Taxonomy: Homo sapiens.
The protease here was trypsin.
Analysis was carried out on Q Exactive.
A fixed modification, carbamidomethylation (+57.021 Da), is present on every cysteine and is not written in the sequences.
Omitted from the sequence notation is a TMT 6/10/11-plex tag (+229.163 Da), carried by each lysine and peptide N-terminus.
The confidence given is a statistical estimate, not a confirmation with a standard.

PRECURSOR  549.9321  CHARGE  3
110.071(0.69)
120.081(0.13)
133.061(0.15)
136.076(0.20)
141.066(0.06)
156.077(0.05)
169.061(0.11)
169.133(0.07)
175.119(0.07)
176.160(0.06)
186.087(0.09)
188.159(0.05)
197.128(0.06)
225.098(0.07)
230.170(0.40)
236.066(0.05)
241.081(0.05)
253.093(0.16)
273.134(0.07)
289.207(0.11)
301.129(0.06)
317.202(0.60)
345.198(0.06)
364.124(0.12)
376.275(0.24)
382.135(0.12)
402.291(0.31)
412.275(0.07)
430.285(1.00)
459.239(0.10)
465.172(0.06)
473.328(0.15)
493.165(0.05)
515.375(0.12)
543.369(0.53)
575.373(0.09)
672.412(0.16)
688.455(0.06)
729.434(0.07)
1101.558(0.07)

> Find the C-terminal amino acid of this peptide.
Residue: asparagine (N).

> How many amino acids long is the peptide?
The peptide is 12 residues long.

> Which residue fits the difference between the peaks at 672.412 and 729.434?
The distance between the peaks is 57.022, which fits the residue mass of glycine (G), 57.021.

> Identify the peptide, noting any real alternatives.
SLLEGQEDHYNN (very strong)

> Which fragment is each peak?
y1: 133.061
b1: 317.202
b2: 430.285
b3: 543.369
b4: 672.412
b5: 729.434
b8: 1101.558
b2-H2O: 412.275
a1: 289.207
a2: 402.291
a3: 515.375
int GQ: 186.087
int DH-CO: 225.098
int DH: 253.093
int HY-CO: 273.134
int HY: 301.129
int EDH-H2O: 364.124
int EDH: 382.135
Imm-H: 110.071
Imm-Y: 136.076
cleaved tag: 230.170